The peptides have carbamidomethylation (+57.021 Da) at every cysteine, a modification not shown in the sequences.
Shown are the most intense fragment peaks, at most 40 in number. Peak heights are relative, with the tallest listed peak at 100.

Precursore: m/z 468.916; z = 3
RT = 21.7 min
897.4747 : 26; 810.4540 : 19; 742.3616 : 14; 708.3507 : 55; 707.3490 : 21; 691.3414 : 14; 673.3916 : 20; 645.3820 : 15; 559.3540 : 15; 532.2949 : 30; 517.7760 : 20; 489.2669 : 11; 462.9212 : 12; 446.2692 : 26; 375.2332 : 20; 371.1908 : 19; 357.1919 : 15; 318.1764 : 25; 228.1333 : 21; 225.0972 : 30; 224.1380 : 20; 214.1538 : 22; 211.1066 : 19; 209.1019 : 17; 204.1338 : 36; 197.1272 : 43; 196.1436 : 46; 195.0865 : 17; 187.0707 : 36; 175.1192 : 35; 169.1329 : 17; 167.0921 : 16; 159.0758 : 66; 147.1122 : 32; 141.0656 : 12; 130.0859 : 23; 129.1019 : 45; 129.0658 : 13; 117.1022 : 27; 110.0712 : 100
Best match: DALAHSHNLATVR, 99%
PTMs: none
Formula: C59H97N21O19
Calculated monoisotopic mass: 1403.7270 Da
Intensity explained: 35%
Backbone bonds with an ion: 8 of 12
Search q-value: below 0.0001
From protein: Penicillin-binding protein 1A (mrcA, A0A0K2GID9)
Position in protein: 539-551
Species: Nitrospira moscoviensis
Observed mass: 1403.726 Da
Peak labels: {"H immonium": 110.0712, "a2": 159.0758, "b2": 187.0707, "y1": 175.1192, "y4": 446.2692, "y9²⁺": 517.7760, "y6": 673.3916, "y3": 375.2332, "b4": 371.1908, "y7": 810.4540, "y5": 559.3540}

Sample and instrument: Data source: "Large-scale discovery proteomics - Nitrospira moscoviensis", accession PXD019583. Source species: Nitrospira moscoviensis. Recorded for this sample: run type: fraction series; strain: M-1; genome: NZ_CP011801.1; material: cells; medium: NOB mineral salts medium with nitrite; setting: membrane bioreactor, steady state; extract: soluble protein fraction, high pH reversed-phase fractionated; fraction: high pH fraction 8. Peptides were produced with trypsin as the protease. Measured on Q Exactive.